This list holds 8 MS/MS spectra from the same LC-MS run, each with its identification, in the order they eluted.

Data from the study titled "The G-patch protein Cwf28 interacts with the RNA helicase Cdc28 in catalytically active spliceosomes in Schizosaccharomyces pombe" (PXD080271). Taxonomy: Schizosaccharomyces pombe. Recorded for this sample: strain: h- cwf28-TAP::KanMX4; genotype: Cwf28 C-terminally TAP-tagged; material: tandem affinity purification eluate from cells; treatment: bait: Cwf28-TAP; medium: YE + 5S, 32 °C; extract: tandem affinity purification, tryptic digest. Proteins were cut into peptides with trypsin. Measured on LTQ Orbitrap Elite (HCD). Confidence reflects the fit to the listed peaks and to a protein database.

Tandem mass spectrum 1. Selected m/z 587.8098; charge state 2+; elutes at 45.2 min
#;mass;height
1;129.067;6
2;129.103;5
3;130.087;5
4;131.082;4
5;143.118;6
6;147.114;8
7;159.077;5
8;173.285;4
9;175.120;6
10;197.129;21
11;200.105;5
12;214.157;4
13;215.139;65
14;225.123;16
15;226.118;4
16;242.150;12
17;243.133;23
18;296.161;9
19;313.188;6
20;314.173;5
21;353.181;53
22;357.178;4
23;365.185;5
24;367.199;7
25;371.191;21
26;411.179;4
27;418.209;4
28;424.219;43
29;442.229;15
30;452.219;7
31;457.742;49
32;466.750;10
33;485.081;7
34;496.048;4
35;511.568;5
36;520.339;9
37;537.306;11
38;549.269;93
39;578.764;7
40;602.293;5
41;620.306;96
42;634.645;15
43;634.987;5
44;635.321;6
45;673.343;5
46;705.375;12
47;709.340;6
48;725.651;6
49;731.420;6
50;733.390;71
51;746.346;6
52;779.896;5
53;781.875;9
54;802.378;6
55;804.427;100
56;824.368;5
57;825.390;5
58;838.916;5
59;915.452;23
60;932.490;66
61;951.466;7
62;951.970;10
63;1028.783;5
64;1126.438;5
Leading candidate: EIQALAPSSMK
Conf.: very high
Elemental formula: C50H87N13O17S
Share of listed intensity explained: 77%
Source protein: Actin (act1, P10989)
Order taken from the database: E1-I2, S9-M10
Fragment assignments: y1 at 147.114, y3 at 365.185, y4 at 452.219, y5 at 549.269, y6 at 620.306, y7 at 733.390, y7²⁺ at 367.199, y8 at 804.427, y9 at 932.490, y9²⁺ at 466.750, b2 at 243.133, b3 at 371.191, b4 at 442.229, y1-H2O at 129.103, y1-NH3 at 130.087, y6-H2O at 602.293, y9-NH3 at 915.452, y9-H2O²⁺ at 457.742, b2-H2O at 225.123, b3-H2O at 353.181, b4-H2O at 424.219, b5-H2O at 537.306, a2 at 215.139, internal QA at 200.105, internal IQ-CO at 214.157, internal IQ at 242.150, internal IQA at 313.188

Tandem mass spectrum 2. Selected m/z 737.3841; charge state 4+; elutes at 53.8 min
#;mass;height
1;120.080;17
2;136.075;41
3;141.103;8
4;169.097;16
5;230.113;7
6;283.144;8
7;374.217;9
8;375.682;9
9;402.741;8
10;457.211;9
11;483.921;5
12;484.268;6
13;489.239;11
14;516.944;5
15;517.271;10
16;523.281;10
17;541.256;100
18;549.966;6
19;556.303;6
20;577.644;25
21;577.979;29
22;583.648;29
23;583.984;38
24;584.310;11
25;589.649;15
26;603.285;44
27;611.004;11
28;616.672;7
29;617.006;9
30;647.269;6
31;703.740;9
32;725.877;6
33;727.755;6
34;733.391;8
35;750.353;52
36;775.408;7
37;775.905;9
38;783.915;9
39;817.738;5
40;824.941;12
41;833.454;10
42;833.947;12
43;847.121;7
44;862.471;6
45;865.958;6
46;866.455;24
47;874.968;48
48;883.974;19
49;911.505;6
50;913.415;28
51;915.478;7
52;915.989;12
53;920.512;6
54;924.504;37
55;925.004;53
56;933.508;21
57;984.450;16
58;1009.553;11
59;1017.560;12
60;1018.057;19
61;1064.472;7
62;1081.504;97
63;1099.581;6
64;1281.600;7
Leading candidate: QTAEAYLGKPVTHAVVTVPAYFNDAQR
Conf.: high
Elemental formula: C133H204N36O40
Share of listed intensity explained: 68%
Source protein: Endoplasmic reticulum chaperone BiP (bip1, P36604)
Order taken from the database: Q1-T2, A3-H13, A14-V15, A25-R27
Fragment assignments: y3 at 374.217, y4 at 489.239, y5 at 603.285, y6 at 750.353, y6²⁺ at 375.682, y7 at 913.415, y7²⁺ at 457.211, y8 at 984.450, y9 at 1081.504, y9²⁺ at 541.256, y14²⁺ at 775.905, b2 at 230.113, b15²⁺ at 783.915, b16²⁺ at 833.454, b17²⁺ at 883.974, b17³⁺ at 589.649, b18²⁺ at 933.508, b20²⁺ at 1017.560, y9-NH3 at 1064.472, b3-H2O at 283.144, b6-NH3 at 647.269, b14-NH3²⁺ at 725.877, b15-NH3²⁺ at 775.408, b16-NH3²⁺ at 824.941, b17-H2O²⁺ at 874.968, b18-H2O²⁺ at 924.504, b18-NH3²⁺ at 925.004, internal PA-CO at 141.103, internal PA at 169.097, imm. F at 120.080, imm. Y at 136.075, b20²⁺ 13C at 1018.057

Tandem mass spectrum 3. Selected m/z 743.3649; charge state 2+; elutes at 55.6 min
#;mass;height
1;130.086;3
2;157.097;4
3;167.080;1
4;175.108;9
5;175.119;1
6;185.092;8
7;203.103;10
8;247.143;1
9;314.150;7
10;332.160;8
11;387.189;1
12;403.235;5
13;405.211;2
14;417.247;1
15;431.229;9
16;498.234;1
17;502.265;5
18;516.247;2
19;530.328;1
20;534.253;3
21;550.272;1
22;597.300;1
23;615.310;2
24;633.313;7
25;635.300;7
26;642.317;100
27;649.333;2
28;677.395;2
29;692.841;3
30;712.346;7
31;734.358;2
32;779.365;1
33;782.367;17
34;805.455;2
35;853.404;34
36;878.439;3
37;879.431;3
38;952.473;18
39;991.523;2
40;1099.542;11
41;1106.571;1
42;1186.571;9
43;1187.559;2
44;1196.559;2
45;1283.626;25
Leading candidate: TTPSFVAFTETER
Conf.: very high
Elemental formula: C66H100N16O23
Share of listed intensity explained: 85%
Source protein: Ribosome-associated molecular chaperone sks2 (sks2, Q10284)
Order taken from the database: T11-E12
Fragment assignments: y1 at 175.119, y3 at 405.211, y5 at 635.300, y6 at 782.367, y7 at 853.404, y9 at 1099.542, y9²⁺ at 550.272, y10 at 1186.571, y11 at 1283.626, y11²⁺ at 642.317, y12²⁺ at 692.841, b2 at 203.103, b4 at 387.189, b5 at 534.253, b9 at 952.473, b2-H2O at 185.092, b5-H2O at 516.247, b6-H2O at 615.310, a2 at 175.108, precursor-H2O²⁺ at 734.358, internal FV at 247.143, internal PSF-H2O at 314.150, internal PSF at 332.160, internal PSFV at 431.229, internal PSFVA at 502.265, internal PSFVAF at 649.333

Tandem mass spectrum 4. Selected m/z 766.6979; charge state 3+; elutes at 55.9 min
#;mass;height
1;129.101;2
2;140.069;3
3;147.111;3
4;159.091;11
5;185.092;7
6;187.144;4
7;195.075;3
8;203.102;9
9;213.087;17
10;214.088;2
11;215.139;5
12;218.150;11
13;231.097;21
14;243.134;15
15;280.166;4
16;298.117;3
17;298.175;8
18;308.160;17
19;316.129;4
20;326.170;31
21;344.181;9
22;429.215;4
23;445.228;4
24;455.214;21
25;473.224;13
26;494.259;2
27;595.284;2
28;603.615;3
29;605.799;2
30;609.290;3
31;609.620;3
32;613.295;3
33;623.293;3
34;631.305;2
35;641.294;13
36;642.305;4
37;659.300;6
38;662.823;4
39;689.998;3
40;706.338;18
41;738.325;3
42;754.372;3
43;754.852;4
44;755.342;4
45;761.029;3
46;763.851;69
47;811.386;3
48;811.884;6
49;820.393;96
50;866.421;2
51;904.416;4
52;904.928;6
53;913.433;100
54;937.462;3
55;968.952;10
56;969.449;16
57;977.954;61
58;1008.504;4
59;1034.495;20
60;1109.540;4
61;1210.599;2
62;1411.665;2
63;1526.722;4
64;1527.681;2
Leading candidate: ETIEWLDSNTTAAKDEFEAK
Conf.: very high
Elemental formula: C100H152N24O38
Share of listed intensity explained: 91%
Source protein: Probable heat shock protein ssa2 (ssa2, O59855)
Order taken from the database: E1-T2, F17-E18
Fragment assignments: y1 at 147.111, y2 at 218.150, y4 at 494.259, y5 at 623.293, y6 at 738.325, y7 at 866.421, y8 at 937.462, y9 at 1008.504, y10 at 1109.540, y11 at 1210.599, y11²⁺ at 605.799, y12²⁺ at 662.823, y13 at 1411.665, y13²⁺ at 706.338, y14²⁺ at 763.851, y15²⁺ at 820.393, y16²⁺ at 913.433, y17²⁺ at 977.954, y18²⁺ at 1034.495, y18³⁺ at 689.998, b2 at 231.097, b3 at 344.181, b4 at 473.224, b5 at 659.300, y1-H2O at 129.101, y14-H2O²⁺ at 754.852, y14-NH3²⁺ at 755.342, y15-H2O²⁺ at 811.386, y15-NH3²⁺ at 811.884, y16-H2O²⁺ at 904.416, y16-NH3²⁺ at 904.928, y17-H2O²⁺ at 968.952, y17-NH3²⁺ at 969.449, b2-H2O at 213.087, b3-H2O at 326.170, b4-H2O at 455.214, b5-H2O at 641.294, b6-H2O at 754.372, a2 at 203.102, a4 at 445.228, a5 at 631.305, precursor-NH3³⁺ at 761.029, internal TI-CO at 187.144, internal TI at 215.139, internal IE at 243.134, internal EW-H2O at 298.117, internal EW at 316.129, internal IEW at 429.215, imm. W at 159.091, b2-H2O 13C at 214.088

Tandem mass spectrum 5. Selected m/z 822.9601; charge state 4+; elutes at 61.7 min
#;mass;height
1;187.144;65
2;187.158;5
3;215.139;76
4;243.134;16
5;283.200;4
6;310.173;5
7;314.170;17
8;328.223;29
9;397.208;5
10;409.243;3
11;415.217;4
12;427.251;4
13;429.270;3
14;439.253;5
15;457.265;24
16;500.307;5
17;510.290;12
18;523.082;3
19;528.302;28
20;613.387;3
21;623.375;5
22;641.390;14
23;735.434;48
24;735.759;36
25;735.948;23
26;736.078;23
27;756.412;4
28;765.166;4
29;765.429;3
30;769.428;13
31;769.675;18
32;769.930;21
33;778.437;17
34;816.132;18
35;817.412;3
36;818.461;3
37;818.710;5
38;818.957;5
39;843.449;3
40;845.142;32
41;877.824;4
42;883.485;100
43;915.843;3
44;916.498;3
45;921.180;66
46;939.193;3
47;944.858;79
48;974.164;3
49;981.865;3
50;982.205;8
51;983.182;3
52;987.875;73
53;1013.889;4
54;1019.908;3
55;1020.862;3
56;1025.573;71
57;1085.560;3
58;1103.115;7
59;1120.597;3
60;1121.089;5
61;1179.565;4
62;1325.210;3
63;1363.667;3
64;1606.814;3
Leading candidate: TLLEAIDSIEPPARPTDKPLRLPLQDVYK
Conf.: high
Elemental formula: C149H246N38O45
Share of listed intensity explained: 79%
Order taken from the database: T1-L2, E10-D26, Y28-K29
Fragment assignments: y2 at 310.173, y3 at 409.243, y20³⁺ at 778.437, y21³⁺ at 816.132, y22³⁺ at 845.142, y23³⁺ at 883.485, y24³⁺ at 921.180, y25³⁺ at 944.858, y26³⁺ at 987.875, y27³⁺ at 1025.573, y27⁴⁺ at 769.428, b2 at 215.139, b3 at 328.223, b4 at 457.265, b5 at 528.302, b6 at 641.390, b7 at 756.412, b8 at 843.449, b4-H2O at 439.253, b5-H2O at 510.290, b6-H2O at 623.375, a2 at 187.144, a4 at 429.270, a5 at 500.307, a6 at 613.387, precursor-H2O⁴⁺ at 818.461, precursor-NH3⁴⁺ at 818.710, internal LE at 243.134, internal LEA at 314.170, internal LLEA at 427.251, y27⁴⁺ 13C at 769.675, y27⁴⁺ 13C2 at 769.930, precursor-NH3⁴⁺ 13C at 818.957

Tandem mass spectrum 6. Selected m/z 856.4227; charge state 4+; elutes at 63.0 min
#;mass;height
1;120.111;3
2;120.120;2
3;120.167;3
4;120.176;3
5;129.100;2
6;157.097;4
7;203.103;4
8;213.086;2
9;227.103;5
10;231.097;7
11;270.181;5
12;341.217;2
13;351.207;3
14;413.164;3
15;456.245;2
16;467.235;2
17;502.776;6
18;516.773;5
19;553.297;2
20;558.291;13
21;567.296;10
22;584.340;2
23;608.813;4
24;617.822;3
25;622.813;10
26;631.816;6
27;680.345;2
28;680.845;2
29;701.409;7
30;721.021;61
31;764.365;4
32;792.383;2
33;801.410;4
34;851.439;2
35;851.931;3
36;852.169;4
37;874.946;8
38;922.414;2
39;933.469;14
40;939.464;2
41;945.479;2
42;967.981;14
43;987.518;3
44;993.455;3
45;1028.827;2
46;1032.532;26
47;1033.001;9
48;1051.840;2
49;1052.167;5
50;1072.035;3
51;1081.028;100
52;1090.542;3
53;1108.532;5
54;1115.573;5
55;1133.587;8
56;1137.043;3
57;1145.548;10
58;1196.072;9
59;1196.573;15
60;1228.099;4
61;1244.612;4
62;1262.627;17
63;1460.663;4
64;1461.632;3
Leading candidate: VGLADKYEGVTEPEGEFELTEAIEDGPRPFK
Conf.: very high
Elemental formula: C153H232N36O53
Share of listed intensity explained: 87%
Order taken from the database: Y7-G9, E18-I23, E24-D25, G26-K31
Fragment assignments: y6 at 701.409, y6²⁺ at 351.207, y8 at 945.479, y14²⁺ at 801.410, y15²⁺ at 874.946, y16²⁺ at 939.464, y17²⁺ at 967.981, y19²⁺ at 1081.028, y19³⁺ at 721.021, y20²⁺ at 1145.548, y21²⁺ at 1196.072, y28³⁺ at 1051.840, y30³⁺ at 1108.532, b2 at 157.097, b3 at 270.181, b4 at 341.217, b5 at 456.245, b6 at 584.340, b9 at 933.469, b9²⁺ at 467.235, b10 at 1032.532, b10²⁺ at 516.773, b11 at 1133.587, b11²⁺ at 567.296, b12 at 1262.627, b12²⁺ at 631.816, b13²⁺ at 680.345, y19-H2O²⁺ at 1072.035, y20-NH3²⁺ at 1137.043, b11-H2O at 1115.573, b11-H2O²⁺ at 558.291, b12-H2O at 1244.612, b12-H2O²⁺ at 622.813, b15-H2O²⁺ at 764.365, a2 at 129.100, precursor-NH3⁴⁺ at 852.169, internal TE-CO at 203.103, internal TE-H2O at 213.086, internal EP at 227.103, internal TE at 231.097, internal EPEG at 413.164, b13²⁺ 13C at 680.845, y28³⁺ 13C at 1052.167, y21²⁺ 13C at 1196.573

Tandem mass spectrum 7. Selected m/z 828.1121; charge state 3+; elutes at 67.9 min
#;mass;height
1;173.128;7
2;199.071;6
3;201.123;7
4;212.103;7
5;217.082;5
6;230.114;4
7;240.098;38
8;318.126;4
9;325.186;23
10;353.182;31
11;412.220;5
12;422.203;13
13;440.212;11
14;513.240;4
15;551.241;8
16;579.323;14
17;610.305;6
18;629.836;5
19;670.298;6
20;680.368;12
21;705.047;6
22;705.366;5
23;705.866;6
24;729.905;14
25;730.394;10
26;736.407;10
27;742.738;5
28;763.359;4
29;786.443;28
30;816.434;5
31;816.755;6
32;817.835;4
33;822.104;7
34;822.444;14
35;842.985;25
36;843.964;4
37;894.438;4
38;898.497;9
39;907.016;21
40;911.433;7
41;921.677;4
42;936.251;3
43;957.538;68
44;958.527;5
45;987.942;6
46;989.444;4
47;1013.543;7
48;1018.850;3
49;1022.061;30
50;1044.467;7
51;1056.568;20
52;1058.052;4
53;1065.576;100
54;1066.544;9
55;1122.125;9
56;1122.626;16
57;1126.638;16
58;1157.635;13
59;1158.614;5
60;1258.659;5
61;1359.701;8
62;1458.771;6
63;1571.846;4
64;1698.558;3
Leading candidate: [Gln->pyro-Glu]-QQISETQIIVTTPEKWDIITR
Conf.: very high
Elemental formula: C111H180N28O36
Share of listed intensity explained: 80%
Source protein: Pre-mRNA-splicing factor brr2 (brr2, Q9UT24)
Order taken from the database: Q1-Q2, P13-R21
Fragment assignments: y9 at 1157.635, y9²⁺ at 579.323, y10 at 1258.659, y10²⁺ at 629.836, y11 at 1359.701, y11²⁺ at 680.368, y12 at 1458.771, y12²⁺ at 729.905, y13²⁺ at 786.443, y14²⁺ at 842.985, y15²⁺ at 907.016, y16²⁺ at 957.538, y17²⁺ at 1022.061, y18²⁺ at 1065.576, y19²⁺ at 1122.125, b2 at 240.098, b3 at 353.182, b4 at 440.212, b6 at 670.298, b8 at 911.433, y15-NH3²⁺ at 898.497, y17-NH3²⁺ at 1013.543, y18-H2O²⁺ at 1056.568, b4-H2O at 422.203, b5-H2O at 551.241, b8-NH3 at 894.438, a2 at 212.103, a3 at 325.186, a4 at 412.220, precursor-H2O³⁺ at 822.104, precursor-NH3³⁺ at 822.444, internal IS-CO at 173.128, internal SE-H2O at 199.071, internal IS at 201.123, internal SE at 217.082, internal TQ at 230.114, y19²⁺ 13C at 1122.626

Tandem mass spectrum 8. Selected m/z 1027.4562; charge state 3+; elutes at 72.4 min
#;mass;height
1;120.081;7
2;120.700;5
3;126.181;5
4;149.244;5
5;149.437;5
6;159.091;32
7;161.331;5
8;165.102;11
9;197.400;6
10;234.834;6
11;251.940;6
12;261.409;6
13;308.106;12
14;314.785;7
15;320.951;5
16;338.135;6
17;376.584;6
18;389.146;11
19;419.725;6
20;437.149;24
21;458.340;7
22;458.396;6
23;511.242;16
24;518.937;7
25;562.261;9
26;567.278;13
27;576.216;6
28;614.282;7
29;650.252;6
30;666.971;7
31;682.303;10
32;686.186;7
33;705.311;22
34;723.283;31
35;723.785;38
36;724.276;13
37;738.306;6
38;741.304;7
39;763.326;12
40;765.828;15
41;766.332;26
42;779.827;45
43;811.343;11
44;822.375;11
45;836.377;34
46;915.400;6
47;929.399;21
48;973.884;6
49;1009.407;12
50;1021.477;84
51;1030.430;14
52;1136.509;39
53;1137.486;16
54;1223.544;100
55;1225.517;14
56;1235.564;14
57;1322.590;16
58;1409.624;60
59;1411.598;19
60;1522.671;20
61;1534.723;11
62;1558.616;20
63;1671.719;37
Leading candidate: FC[Carbamidomethyl]EPPTHGLMC[Carbamidomethyl]DLLWSDPLEDFGSEK
Conf.: high
Elemental formula: C136H198N32O44S3
Share of listed intensity explained: 64%
Source protein: Serine/threonine-protein phosphatase 2B catalytic subunit (ppb1, Q12705)
Order taken from the database: F1-C2, P4-D12, P18-L19, F22-K26
Fragment assignments: y5 at 567.278, y6 at 682.303, y7 at 811.343, y9 at 1021.477, y9²⁺ at 511.242, y10 at 1136.509, y11 at 1223.544, y12 at 1409.624, y12²⁺ at 705.311, y23²⁺ at 1322.590, b2 at 308.106, b3 at 437.149, b12²⁺ at 723.283, b13²⁺ at 779.827, b14 at 1671.719, b14²⁺ at 836.377, b15²⁺ at 929.399, b17²⁺ at 1030.430, internal C[Carbamidomethyl]DL at 389.146, imm. F at 120.081, imm. W at 159.091, b12²⁺ 13C at 723.785